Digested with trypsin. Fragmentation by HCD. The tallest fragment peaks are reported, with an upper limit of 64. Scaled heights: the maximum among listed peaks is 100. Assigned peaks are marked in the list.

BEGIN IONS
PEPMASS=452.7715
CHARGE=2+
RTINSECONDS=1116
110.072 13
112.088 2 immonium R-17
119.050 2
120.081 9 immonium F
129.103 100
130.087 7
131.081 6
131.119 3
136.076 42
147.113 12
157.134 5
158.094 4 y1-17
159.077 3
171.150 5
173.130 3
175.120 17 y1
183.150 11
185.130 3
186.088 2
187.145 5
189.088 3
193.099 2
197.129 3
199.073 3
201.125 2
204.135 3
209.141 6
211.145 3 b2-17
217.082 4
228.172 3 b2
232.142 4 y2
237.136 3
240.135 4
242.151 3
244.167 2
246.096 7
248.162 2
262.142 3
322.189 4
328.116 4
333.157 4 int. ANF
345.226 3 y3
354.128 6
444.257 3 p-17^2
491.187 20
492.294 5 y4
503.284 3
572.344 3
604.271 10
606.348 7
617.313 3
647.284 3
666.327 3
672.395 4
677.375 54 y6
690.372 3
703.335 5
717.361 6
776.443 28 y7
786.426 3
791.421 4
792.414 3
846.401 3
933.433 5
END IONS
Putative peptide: KVANFLGR
Posterior probability: 99%
PTMs: none
Molecular formula: C41H69N13O10
Precursor error: -0.6 ppm
Intensity explained: 27%
Neutral mass: 903.528 Da